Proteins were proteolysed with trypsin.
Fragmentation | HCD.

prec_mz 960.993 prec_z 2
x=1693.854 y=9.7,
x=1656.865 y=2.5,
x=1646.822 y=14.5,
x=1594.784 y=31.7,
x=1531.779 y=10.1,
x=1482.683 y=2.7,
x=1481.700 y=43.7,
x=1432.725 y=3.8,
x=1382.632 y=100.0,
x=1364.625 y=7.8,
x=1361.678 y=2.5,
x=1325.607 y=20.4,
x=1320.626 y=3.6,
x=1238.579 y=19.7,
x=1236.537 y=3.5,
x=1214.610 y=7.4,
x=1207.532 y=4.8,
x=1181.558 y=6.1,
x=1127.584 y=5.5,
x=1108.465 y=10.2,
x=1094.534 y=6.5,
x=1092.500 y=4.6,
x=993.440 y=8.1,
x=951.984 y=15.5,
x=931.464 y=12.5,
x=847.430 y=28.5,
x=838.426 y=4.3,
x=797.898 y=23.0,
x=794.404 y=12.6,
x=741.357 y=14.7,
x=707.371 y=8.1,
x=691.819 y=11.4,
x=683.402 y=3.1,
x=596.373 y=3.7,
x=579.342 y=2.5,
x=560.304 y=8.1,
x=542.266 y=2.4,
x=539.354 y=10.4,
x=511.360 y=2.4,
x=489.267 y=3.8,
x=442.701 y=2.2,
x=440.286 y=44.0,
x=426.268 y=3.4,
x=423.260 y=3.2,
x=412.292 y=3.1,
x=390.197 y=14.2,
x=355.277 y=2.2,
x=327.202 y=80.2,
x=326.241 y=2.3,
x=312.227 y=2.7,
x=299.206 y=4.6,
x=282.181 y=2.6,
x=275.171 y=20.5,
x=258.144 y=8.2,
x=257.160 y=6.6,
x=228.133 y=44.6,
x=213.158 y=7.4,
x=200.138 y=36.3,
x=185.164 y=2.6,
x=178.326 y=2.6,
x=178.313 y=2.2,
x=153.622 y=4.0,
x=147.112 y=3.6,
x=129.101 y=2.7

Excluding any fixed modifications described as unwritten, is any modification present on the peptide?
No, nothing to report.

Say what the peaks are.
129.101	y1-H2O+
147.112	y1+
185.164	internal IV-CO
200.138	a2+
213.158	internal IV
228.133	b2+
257.160	y2-H2O+
258.144	y2-NH3+
275.171	y2+
299.206	a3+
312.227	internal VLV
326.241	internal IVL
327.202	b3+
390.197	y3+
412.292	a4+
423.260	b4-NH3+
440.286	b4+
489.267	y4+
511.360	a5+
539.354	b5+
560.304	y5+
579.342	b6-NH3+
596.373	b6+
683.402	b7+
691.819	y13++
707.371	y6+
741.357	y14++
794.404	y7+
797.898	y15++
838.426	y16-H2O++
847.430	y16++
931.464	y8+
951.984	p-H2O++
1094.534	y9+
1127.584	b11+
1181.558	y10+
1214.610	b12+
1238.579	y11+
1325.607	y12+
1361.678	b13+
1364.625	y13-H2O+
1382.632	y13+
1432.725	b14+
1481.700	y14+
1531.779	b15+
1594.784	y15+
1646.822	b16+
1693.854	y16+

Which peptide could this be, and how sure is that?
- NIVLVGSGSYHSFAVDQK	confident

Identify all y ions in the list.
y1, y2, y3, y4, y5, y6, y7, y8, y9, y10, y11, y12, y13, y14, y15 and y16.

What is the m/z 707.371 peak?
What appears at m/z 707.371 is y6+, namely the last 6 residues (FAVDQK), charge 1+.